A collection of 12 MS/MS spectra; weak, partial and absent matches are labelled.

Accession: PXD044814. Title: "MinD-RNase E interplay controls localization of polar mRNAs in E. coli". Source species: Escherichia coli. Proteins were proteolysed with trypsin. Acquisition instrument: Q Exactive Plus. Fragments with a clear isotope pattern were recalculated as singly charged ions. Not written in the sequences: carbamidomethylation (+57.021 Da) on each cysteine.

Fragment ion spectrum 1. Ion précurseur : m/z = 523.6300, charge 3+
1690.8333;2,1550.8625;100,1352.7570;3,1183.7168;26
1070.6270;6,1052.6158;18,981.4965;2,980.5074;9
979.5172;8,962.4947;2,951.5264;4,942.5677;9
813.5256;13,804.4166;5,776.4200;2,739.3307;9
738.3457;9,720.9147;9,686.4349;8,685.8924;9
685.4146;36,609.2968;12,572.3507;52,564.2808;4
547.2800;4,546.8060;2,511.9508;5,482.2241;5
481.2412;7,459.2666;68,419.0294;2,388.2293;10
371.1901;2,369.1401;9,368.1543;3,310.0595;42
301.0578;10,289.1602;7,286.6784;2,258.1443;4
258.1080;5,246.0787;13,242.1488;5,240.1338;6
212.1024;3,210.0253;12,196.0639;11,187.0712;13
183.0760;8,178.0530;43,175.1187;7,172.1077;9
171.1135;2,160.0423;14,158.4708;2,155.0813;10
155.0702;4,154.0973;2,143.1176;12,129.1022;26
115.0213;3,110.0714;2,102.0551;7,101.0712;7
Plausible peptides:
1) QAGELQEKLIAVNR (0.99)
PTMs: none; Bonds covered: 10 of 13; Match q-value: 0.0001; Measured neutral mass: 1567.868 Da; Order not fixed by the main ion series: A2-E4, K8-L9
Fragment assignments:
ion	m/z
a1	101.0712
Imm-E	102.0551
int. AV-CO	143.1176
int. AV	171.1135
a2	172.1077
y1	175.1187
b2-NH3	183.0760
int. GE	187.0712
int. EK-H2O	240.1338
int. LQ	242.1488
int. QE	258.1080
int. EK	258.1443
y5++	286.6784
y2	289.1602
b4-H2O	368.1543
b4-NH3	369.1401
int. ELQ	371.1901
y3	388.2293
y4	459.2666
b5-H2O	481.2412
b5-NH3	482.2241
b10-H2O++	546.8060
y5	572.3507
b6-H2O	609.2968
y13++	720.9147
b7-H2O	738.3457
b7-NH3	739.3307
y7	813.5256
y8	942.5677
b9-H2O	979.5172
b9-NH3	980.5074
y9-H2O	1052.6158
y9	1070.6270
y10	1183.7168
y12-NH3	1352.7570

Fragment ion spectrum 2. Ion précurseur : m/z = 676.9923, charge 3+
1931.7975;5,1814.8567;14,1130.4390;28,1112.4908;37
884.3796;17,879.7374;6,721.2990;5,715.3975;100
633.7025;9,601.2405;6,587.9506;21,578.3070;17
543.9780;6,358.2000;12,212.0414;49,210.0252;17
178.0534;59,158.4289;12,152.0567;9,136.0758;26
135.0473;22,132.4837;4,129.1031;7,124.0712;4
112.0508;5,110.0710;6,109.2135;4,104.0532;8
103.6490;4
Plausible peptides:
1) M[Oxidation]NKTTEYIDAMPIAASEK (0.60)
Measured neutral mass: 2027.955 Da
Fragment assignments:
ion	m/z
Imm-M	104.0532
y1-H2O	129.1031
Imm-Y	136.0758
y7++	358.2000
y7	715.3975
b7	884.3796
b9	1112.4908

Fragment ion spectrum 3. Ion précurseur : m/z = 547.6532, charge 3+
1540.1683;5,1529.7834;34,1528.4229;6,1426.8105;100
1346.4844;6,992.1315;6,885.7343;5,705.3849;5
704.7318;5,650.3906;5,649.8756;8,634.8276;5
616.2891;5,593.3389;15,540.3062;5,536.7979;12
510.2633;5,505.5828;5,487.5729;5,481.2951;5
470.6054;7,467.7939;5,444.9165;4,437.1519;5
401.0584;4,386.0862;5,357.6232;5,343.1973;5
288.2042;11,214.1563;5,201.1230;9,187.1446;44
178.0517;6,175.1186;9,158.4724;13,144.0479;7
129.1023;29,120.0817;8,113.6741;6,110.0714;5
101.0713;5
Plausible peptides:
1) TLQLLAAGARETLQR (0.90)
PTMs: none; Bonds covered: 5 of 14; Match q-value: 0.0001; Measured neutral mass: 1639.938 Da; Order not fixed by the main ion series: T1-L2, A6-Q14
Fragment assignments:
ion	m/z
Imm-Q	101.0713
y1	175.1186
a2	187.1446
b3	343.1973
y10++	536.7979
y11++	593.3389
y12++	649.8756
y13	1426.8105

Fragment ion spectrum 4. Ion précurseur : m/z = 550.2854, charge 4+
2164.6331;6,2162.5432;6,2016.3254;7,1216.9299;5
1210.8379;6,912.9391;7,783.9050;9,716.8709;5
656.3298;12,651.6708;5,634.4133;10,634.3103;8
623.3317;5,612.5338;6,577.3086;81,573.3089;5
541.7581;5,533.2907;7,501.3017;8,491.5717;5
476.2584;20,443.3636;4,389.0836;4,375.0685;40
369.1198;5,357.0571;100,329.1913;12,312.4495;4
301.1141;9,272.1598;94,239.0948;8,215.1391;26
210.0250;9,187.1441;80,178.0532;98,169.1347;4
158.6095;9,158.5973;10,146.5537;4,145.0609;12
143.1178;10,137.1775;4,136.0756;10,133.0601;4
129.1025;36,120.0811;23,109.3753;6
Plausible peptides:
1) TLNDAVEVKHADNTLTFGPR (0.60)
Measured neutral mass: 2197.112 Da
Fragment assignments:
ion	m/z
Imm-F	120.0811
a2	187.1441
b2	215.1391
int. NDA	301.1141
y3	329.1913
y4	476.2584
y5	577.3086
y14-H2O++	783.9050

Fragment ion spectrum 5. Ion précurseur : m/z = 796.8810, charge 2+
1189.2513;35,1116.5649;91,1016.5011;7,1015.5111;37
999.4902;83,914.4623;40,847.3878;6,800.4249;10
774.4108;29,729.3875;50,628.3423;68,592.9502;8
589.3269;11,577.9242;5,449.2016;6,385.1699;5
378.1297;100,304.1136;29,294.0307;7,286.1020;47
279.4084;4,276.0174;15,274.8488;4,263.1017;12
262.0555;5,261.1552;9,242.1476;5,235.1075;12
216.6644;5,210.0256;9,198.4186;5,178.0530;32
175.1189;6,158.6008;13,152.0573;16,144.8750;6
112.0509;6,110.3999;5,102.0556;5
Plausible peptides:
1) DFDVTTNATPEQVR (0.99)
PTMs: none; Bonds covered: 9 of 13; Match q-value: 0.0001; Measured neutral mass: 1591.747 Da; Order not fixed by the main ion series: D1-F2, P10-V13
Fragment assignments:
ion	m/z
Imm-E	102.0556
y1	175.1189
a2	235.1075
b2	263.1017
b3	378.1297
y5	628.3423
y6	729.3875
y7	800.4249
y8	914.4623
y9	1015.5111
y10	1116.5649

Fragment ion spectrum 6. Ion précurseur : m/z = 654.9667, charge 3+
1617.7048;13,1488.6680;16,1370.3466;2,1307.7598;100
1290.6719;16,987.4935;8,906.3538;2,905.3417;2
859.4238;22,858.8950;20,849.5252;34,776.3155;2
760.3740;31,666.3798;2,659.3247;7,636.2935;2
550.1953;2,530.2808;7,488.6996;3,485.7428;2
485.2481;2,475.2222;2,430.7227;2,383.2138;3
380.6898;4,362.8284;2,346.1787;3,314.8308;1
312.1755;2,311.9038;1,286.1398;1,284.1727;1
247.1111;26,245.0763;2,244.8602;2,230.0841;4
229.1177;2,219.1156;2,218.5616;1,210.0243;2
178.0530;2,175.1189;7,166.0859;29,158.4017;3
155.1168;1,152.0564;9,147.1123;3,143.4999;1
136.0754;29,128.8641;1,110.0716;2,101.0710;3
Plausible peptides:
1) VM[Oxidation]VEGEDEAQVTEFAHR (0.99)
PTMs: oxidation on M2; Bonds covered: 12 of 16; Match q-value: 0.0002; Measured neutral mass: 1961.878 Da; Order not fixed by the main ion series: V1-M2, G5-D7, Q10-V11
Fragment assignments:
ion	m/z
Imm-Q	101.0710
Imm-H	110.0716
y1	175.1189
a2	219.1156
b2	247.1111
int. VEG	286.1398
y2	312.1755
b3	346.1787
y6++	380.6898
y3	383.2138
b4	475.2222
y8-H2O++	485.2481
y8-NH3++	485.7428
y4	530.2808
y5	659.3247
y6	760.3740
b7	776.3155
y15++	858.8950
b8	905.3417
y8	987.4935
y13	1488.6680
y14	1617.7048

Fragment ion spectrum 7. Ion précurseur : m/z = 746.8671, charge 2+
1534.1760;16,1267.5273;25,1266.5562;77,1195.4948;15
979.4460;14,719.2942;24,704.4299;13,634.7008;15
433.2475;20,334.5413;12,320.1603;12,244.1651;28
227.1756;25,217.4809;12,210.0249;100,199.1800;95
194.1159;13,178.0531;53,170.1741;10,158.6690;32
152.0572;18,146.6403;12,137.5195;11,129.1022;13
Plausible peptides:
1) IIASEFLADDDQR (0.90)
PTMs: none; Bonds covered: 3 of 12; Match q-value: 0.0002; Measured neutral mass: 1491.720 Da; Order not fixed by the main ion series: A3-E5, F6-L7, A8-R13
Fragment assignments:
ion	m/z
a2	199.1800
b2	227.1756
y6	719.2942
y8	979.4460
y11	1266.5562

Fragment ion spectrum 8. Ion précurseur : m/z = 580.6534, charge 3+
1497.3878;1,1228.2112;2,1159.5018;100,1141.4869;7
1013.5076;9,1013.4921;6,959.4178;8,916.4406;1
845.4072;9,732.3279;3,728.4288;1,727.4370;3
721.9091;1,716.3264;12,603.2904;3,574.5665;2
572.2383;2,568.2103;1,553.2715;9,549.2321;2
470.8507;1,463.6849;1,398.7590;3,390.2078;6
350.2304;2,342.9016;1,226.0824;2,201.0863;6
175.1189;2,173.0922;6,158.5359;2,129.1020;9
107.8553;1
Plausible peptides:
1) KVAKSNVPALEACPQK (0.90)
PTMs: only the fixed ones; Bonds covered: 5 of 15; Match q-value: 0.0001; Measured neutral mass: 1738.938 Da; Order not fixed by the main ion series: K1-V7, A12-K16
Fragment assignments:
ion	m/z
y1-H2O	129.1020
y5	603.2904
b7	727.4370
y6	732.3279
y7	845.4072
y8	916.4406
y9	1013.5076

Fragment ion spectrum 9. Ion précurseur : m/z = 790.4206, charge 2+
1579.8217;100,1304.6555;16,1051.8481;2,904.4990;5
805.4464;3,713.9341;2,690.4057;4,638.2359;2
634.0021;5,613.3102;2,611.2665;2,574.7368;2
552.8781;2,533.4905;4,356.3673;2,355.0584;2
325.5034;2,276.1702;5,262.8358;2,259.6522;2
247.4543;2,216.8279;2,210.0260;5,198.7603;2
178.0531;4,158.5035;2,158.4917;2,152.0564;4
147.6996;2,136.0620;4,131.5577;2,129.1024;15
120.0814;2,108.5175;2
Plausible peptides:
1) FKGDDIVDTVTLTR (0.90)
PTMs: none; Bonds covered: 4 of 13; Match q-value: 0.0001; Measured neutral mass: 1578.827 Da; Order not fixed by the main ion series: F1-K2, G3-I6, V7-D8, T9-L12, T13-R14
Fragment assignments:
ion	m/z
Imm-F	120.0814
b2	276.1702
y6	690.4057
y8	904.4990
b12	1304.6555
precursor	1579.8217

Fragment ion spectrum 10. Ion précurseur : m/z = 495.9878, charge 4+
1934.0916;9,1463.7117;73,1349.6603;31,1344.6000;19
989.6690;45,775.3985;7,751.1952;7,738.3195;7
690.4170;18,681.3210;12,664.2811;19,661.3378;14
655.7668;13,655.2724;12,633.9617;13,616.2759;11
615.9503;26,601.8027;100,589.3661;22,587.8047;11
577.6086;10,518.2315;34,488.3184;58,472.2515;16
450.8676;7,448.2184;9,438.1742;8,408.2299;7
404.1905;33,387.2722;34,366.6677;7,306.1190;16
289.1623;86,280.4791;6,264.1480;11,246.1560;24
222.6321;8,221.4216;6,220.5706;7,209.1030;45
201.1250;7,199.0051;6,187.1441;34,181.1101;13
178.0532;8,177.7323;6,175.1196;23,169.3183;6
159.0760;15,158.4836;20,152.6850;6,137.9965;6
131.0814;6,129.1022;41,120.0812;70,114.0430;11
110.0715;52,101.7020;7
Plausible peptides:
1) TDRVMNSRLEFNNDNR (0.90)
PTMs: none; Bonds covered: 7 of 15; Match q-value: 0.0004; Measured neutral mass: 1979.922 Da; Order not fixed by the main ion series: T1-V4, M5-E10
Fragment assignments:
ion	m/z
Imm-F	120.0812
y1	175.1196
y2	289.1623
y3	404.1905
b4	472.2515
y4	518.2315
b10++	601.8027
y11-NH3++	681.3210
b11	1349.6603
b12	1463.7117

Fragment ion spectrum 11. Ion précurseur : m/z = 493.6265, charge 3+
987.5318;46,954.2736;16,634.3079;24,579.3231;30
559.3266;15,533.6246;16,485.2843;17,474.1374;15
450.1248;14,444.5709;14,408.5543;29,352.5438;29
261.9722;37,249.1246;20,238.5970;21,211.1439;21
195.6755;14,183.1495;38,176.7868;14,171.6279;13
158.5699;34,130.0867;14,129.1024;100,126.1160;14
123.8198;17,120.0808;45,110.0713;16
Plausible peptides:
1) LPIKTTFVTKTVM (0.90)
PTMs: none; Bonds covered: 3 of 12; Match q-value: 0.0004; Measured neutral mass: 1477.858 Da; Order not fixed by the main ion series: L1-P2, I3-V8, T9-T11, V12-M13
Fragment assignments:
ion	m/z
Imm-F	120.0808
a2	183.1495
b2	211.1439
y2	249.1246
y5	579.3231

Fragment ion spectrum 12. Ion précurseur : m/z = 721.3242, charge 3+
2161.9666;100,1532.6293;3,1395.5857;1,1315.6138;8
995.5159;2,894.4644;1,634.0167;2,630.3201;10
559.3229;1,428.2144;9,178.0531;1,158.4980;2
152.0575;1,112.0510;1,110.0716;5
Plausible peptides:
1) LEEGRQSSMFDDHPASAER (0.60)
Measured neutral mass: 2160.951 Da
Fragment assignments:
ion	m/z
Imm-H	110.0716
y6	630.3201
b12	1395.5857
b13	1532.6293
precursor	2161.9666